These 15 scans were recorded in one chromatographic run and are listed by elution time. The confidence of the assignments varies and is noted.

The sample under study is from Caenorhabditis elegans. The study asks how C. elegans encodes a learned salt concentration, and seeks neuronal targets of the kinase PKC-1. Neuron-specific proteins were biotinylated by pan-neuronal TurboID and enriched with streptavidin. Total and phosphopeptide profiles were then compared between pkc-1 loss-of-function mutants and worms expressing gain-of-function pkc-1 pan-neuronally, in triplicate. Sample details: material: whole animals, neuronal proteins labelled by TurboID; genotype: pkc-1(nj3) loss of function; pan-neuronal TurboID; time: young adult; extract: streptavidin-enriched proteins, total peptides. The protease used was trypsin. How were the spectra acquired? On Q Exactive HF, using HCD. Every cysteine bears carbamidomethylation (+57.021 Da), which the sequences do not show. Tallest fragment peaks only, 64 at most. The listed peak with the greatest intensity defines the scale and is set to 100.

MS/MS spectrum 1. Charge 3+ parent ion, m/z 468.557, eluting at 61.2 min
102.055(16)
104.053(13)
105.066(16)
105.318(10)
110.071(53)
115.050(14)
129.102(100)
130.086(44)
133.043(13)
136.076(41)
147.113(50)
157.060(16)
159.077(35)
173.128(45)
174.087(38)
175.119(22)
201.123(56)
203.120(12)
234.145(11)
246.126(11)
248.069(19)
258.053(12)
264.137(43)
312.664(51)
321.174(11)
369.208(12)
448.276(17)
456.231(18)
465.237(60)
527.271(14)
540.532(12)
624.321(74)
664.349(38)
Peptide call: NSCIGAHTEISSK
Chance of being right: 90%
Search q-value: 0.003
Protein's organism: Caenorhabditis elegans
Peak assignments:
  102.055 imm E
  110.071 imm H
  129.102 y(1)-H2O
  130.086 y(1)-NH3
  133.043 imm C(cam)
  147.113 y(1)
  174.087 a(2)
  234.145 y(2)
  321.174 y(3)
  456.231 y(9)-H2O++
  465.237 y(9)++
  664.349 y(6)

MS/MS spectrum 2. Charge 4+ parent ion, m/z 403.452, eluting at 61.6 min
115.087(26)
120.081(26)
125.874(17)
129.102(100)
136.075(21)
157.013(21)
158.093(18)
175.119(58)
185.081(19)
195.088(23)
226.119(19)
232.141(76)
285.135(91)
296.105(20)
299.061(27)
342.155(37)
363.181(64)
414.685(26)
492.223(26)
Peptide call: FHGPQAKPQQEMGR
Chance of being right: 90%
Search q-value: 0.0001
Protein's organism: Caenorhabditis elegans
Peak assignments:
  120.081 imm F
  158.093 y(1)-NH3
  175.119 y(1)
  195.088 int HG
  226.119 int PQ
  232.141 y(2)
  285.135 b(2)
  342.155 b(3)
  363.181 y(3)
  414.685 y(7)-NH3++
  492.223 y(4)

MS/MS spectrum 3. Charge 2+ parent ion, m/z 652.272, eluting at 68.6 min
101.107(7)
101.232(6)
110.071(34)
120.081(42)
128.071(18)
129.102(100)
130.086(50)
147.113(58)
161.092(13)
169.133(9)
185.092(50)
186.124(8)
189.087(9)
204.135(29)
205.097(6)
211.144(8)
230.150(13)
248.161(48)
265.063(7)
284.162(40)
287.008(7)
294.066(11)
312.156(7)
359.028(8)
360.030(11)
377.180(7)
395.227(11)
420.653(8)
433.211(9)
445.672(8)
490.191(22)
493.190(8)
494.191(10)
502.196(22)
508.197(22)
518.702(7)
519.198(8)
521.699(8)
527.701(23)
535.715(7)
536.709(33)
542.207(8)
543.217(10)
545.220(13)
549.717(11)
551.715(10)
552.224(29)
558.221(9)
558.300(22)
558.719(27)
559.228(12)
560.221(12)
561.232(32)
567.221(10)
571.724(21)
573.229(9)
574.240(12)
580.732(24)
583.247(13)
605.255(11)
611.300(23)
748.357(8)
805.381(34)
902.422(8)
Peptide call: unidentified

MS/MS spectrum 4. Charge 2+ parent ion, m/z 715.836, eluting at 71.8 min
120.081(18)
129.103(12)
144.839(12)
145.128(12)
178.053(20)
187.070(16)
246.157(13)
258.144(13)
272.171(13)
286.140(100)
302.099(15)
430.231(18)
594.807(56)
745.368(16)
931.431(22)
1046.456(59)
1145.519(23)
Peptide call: no peptide assigned

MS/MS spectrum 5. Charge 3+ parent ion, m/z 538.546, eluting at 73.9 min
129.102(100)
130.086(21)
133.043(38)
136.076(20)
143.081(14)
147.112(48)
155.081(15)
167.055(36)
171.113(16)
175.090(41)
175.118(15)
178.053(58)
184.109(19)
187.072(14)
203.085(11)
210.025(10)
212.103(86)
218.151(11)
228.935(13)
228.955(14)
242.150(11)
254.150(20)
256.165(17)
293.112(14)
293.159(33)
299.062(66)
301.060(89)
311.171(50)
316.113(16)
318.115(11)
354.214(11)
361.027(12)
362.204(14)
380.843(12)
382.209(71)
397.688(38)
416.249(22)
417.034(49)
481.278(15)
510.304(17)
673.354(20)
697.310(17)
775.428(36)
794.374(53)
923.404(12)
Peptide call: no reliable match

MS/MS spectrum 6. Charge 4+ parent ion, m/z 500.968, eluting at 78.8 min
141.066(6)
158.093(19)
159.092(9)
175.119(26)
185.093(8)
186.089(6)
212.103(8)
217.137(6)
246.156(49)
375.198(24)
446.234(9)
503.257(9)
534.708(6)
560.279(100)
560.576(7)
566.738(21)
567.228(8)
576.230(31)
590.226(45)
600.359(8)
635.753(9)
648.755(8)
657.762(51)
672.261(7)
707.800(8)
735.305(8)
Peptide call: not identified

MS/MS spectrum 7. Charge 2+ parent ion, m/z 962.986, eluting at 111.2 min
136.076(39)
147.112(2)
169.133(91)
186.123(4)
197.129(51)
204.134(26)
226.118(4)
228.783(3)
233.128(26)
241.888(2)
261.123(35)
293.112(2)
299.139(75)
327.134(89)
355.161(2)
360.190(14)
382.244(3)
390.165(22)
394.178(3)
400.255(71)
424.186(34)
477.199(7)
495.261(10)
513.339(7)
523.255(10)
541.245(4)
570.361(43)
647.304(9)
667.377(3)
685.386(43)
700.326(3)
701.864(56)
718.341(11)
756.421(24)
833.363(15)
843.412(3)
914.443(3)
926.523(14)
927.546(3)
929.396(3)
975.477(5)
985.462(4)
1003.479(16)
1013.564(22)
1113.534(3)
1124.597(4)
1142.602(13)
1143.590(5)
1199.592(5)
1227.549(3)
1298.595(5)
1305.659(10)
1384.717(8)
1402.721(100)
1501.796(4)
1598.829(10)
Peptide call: no reliable match

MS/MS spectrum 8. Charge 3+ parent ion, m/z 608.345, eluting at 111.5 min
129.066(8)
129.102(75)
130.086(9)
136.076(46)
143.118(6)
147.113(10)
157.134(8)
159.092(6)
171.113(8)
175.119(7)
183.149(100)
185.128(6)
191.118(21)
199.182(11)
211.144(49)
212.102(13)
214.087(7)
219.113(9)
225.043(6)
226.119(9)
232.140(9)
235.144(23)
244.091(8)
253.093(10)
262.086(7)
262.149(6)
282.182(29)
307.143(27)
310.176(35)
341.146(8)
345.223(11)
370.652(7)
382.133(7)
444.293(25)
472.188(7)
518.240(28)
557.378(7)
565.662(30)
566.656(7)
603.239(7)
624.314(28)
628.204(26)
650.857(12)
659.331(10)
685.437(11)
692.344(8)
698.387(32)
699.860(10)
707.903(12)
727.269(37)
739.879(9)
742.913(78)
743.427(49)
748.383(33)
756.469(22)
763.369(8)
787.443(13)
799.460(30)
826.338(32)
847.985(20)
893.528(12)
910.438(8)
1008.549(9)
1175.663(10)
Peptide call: GAPLAIIAFRDPYKYK
Chance of being right: 90%
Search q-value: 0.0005
Protein's organism: Caenorhabditis elegans
Peak assignments:
  129.066 b(2)
  129.102 y(1)-H2O
  130.086 y(1)-NH3
  136.076 imm Y
  147.113 y(1)
  226.119 b(3)
  282.182 int APL
  310.176 y(2)
  565.662 y(14)+++
  650.857 y(10)++
  698.387 y(5)
  742.913 y(12)++
  799.460 y(13)++
  847.985 y(14)++

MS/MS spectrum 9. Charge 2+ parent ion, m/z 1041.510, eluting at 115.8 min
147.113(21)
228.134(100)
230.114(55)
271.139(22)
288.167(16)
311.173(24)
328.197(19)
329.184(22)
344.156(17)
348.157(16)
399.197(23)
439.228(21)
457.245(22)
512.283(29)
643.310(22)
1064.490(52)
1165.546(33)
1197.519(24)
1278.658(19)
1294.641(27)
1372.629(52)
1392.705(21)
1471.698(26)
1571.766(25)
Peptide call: unassigned

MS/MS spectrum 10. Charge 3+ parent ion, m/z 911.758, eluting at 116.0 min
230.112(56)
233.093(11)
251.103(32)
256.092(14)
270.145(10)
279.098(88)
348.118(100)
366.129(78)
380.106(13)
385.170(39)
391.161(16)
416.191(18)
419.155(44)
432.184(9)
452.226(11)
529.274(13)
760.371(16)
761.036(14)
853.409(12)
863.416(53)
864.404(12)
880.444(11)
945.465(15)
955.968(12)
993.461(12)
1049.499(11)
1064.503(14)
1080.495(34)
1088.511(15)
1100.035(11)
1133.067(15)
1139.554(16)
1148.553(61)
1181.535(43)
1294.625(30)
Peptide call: unidentified

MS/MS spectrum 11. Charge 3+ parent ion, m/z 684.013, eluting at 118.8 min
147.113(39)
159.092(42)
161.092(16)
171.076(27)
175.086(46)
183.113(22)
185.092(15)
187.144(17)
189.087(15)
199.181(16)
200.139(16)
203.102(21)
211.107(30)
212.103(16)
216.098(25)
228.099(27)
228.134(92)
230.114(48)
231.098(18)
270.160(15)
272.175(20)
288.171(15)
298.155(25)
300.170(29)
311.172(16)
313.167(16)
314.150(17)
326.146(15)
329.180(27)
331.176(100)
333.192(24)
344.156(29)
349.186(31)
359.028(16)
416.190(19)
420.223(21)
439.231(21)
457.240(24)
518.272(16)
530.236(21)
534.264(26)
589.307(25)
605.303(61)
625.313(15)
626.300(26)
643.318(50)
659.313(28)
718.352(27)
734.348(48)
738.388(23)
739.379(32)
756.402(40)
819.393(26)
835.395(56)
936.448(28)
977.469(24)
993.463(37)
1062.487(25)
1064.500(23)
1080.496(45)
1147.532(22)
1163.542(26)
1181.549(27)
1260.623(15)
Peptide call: unidentified

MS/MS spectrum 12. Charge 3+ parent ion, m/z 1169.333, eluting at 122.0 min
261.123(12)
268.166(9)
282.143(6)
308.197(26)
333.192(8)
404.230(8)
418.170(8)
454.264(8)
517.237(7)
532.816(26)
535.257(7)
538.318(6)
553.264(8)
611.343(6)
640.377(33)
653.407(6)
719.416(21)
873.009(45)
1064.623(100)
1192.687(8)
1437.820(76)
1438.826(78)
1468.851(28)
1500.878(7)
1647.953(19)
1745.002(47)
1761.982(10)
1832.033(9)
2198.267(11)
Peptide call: VNGPTTPLATDLKPAVVSPPIPYIPAGAKPPTGLR
Chance of being right: 60%
Alternative assignments: something unlisted (40%)
Peak assignments:
  261.123 int PY
  268.166 int PAV
  282.143 int SPP
  308.197 int PPI
  454.264 int DLKP
  532.816 y(11)++
  553.264 b(6)-NH3
  611.343 int PLATDL
  640.377 y(6)
  719.416 y(14)++
  873.009 y(17)++
  1064.623 y(11)
  1437.820 y(14)
  1438.826 y(14) iso1
  1468.851 y(29)++
  1647.953 y(16)
  1745.002 y(17)
  1761.982 b(18)
  1832.033 y(18)
  2198.267 y(22)

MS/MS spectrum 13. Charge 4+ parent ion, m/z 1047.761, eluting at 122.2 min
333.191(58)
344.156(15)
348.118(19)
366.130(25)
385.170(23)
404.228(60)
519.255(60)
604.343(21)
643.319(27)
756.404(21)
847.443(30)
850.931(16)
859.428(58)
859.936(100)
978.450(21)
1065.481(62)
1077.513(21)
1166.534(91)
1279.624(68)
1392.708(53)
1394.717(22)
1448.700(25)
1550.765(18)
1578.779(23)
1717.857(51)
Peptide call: unassigned

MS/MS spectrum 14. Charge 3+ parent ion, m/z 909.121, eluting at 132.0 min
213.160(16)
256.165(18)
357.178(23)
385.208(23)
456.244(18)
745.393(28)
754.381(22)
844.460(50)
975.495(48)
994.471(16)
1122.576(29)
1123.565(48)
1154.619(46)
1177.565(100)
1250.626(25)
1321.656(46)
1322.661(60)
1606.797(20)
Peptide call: unassigned

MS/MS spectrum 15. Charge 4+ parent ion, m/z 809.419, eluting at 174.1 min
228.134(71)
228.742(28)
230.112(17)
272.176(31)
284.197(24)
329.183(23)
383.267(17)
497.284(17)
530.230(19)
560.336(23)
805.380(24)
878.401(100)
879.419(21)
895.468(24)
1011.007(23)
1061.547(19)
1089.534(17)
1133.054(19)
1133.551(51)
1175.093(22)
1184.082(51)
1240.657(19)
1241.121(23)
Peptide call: not identified